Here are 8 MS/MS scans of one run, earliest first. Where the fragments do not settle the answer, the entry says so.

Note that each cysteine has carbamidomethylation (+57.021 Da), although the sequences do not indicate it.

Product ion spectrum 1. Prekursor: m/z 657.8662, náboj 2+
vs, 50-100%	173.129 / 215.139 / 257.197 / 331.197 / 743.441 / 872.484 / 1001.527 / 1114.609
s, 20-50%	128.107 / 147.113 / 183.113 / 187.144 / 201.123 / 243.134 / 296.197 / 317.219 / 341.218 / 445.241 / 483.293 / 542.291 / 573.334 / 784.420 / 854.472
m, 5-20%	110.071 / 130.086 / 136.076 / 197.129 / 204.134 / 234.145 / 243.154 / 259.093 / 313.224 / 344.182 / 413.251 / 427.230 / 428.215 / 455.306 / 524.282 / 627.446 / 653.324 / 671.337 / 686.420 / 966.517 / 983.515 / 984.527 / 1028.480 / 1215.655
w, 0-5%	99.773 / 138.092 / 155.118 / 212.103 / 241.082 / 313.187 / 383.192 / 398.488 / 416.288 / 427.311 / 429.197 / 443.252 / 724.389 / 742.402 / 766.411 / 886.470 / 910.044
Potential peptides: none found

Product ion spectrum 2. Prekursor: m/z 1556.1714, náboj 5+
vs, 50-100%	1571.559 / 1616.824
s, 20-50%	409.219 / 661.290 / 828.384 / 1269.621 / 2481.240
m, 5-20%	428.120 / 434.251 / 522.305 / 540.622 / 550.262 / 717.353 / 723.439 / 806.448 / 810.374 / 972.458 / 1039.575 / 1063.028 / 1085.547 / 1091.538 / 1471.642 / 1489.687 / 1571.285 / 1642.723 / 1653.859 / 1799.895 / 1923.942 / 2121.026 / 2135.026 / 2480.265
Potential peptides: unassigned

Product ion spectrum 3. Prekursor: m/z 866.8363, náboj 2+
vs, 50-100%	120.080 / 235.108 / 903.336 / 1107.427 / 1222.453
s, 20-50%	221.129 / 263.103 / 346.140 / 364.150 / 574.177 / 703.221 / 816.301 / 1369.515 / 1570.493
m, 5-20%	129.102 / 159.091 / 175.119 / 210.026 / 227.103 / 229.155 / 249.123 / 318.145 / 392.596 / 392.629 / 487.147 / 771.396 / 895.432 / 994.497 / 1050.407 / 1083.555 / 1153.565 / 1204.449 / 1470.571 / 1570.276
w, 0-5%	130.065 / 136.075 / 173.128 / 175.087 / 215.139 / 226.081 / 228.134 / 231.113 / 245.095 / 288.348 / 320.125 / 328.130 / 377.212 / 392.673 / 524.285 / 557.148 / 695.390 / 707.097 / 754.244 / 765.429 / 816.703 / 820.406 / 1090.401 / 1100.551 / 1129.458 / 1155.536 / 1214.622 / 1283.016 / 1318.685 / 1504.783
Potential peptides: no confident match

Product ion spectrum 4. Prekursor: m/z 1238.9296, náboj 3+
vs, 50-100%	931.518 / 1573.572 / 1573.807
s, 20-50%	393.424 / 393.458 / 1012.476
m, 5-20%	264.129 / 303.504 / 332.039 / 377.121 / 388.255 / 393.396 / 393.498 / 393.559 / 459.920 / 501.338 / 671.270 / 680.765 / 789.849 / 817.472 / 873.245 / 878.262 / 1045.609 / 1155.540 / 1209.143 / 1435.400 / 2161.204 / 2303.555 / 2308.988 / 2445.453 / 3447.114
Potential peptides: not identified

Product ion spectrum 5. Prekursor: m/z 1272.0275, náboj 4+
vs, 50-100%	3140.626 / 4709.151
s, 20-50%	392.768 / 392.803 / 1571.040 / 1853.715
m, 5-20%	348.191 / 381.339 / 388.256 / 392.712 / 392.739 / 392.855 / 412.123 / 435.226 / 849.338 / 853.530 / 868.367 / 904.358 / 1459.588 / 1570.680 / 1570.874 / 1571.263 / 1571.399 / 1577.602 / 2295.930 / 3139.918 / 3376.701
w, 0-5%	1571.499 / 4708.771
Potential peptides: no reliable match

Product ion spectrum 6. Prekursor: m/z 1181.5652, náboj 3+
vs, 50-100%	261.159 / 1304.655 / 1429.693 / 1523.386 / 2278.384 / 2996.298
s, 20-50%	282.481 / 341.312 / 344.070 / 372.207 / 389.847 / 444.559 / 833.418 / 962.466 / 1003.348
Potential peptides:
- LFINQTSTPDFDSCEIGEAIQTLELTEDDIK (tentative)
What each peak is: 833.418 = y7 | 962.466 = y8 | 1304.655 = y11 | 261.159 = b2

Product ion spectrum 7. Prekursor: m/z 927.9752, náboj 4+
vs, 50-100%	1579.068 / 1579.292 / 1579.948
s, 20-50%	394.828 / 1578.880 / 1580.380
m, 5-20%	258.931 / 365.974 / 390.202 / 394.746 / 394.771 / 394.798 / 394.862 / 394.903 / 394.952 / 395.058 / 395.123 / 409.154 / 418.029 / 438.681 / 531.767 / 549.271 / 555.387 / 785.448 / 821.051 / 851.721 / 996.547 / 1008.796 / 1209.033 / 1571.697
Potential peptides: not identified

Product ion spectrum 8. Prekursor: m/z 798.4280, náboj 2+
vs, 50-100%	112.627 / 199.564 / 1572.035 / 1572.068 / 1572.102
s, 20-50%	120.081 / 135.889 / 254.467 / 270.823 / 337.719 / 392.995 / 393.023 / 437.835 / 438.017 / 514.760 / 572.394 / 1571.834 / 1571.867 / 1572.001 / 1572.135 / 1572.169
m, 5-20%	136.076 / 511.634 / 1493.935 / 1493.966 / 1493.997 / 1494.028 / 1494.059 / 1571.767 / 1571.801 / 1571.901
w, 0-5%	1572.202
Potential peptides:
- FCRNEAVFRGIVK (tentative)
What each peak is: 572.394 = y5 | 120.081 = immonium F

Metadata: Organism(s): Schistosoma mansoni. Sample conditions: material: esophageal fragment; time: adult, 45 days after mouse infection. The digest was prepared with trypsin.